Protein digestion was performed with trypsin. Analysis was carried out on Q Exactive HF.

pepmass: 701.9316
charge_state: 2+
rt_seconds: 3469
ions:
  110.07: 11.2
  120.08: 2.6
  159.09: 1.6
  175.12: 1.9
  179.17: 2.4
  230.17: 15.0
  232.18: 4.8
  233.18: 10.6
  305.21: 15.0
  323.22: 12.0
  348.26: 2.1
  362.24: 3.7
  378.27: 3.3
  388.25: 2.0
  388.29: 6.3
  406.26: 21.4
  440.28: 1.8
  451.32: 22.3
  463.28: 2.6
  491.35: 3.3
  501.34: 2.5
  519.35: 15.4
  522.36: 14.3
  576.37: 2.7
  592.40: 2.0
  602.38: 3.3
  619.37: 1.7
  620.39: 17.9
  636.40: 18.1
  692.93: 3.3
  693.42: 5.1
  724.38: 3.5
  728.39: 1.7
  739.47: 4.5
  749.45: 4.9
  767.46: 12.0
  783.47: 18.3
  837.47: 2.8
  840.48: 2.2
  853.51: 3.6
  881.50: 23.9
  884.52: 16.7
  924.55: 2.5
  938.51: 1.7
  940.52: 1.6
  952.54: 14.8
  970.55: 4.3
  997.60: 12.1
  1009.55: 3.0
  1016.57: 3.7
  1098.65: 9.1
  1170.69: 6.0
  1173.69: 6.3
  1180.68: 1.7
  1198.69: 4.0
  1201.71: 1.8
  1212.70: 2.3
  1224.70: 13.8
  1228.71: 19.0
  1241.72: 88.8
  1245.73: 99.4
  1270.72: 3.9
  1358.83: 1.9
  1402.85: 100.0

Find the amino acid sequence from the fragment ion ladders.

At charge 2+, a precursor m/z of 701.9316 gives a neutral mass of 1401.849 Da.

The y series is read from the C-terminus and starts from water plus a proton (19.018):
y1 451.32: +432.30 = K(+304.21)
y2 522.36: +71.04 = A
y3 636.40: +114.04 = N
y4 783.47: +147.07 = F
y5 884.52: +101.05 = T
y6 997.60: +113.08 = L/I
From the last y ion up to MH+: 405.26 = T with the terminal +304.21

Reading from the N-terminal end, the b series starts at a proton (1.007):
b1 406.26: +405.25 = T with the terminal +304.21
b2 519.35: +113.09 = L/I
b3 620.39: +101.04 = T
b4 767.46: +147.07 = F
b5 881.50: +114.04 = N
b6 952.54: +71.04 = A
Going from the last b ion to the whole peptide (MH+ minus water): 432.31 = K(+304.21)

Match = [TMTpro]-TLTFNAK[TMTpro], mass (calc.) = 1401.848 Da. Caveat: nothing in these steps tells L from I.

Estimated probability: 0.99
Annotation:
451.32 → y1
522.36 → y2
636.40 → y3
783.47 → y4
884.52 → y5
997.60 → y6
406.26 → b1
519.35 → b2
620.39 → b3
767.46 → b4
881.50 → b5
952.54 → b6
619.37 → y3-17
501.34 → b2-18
602.38 → b3-18
749.45 → b4-18
378.27 → a1
491.35 → a2
592.40 → a3
739.47 → a4
853.51 → a5
924.55 → a6
692.93 → parent-18^2
693.42 → parent-17^2
1402.85 → parent
120.08 → immonium F
305.21 → tag ion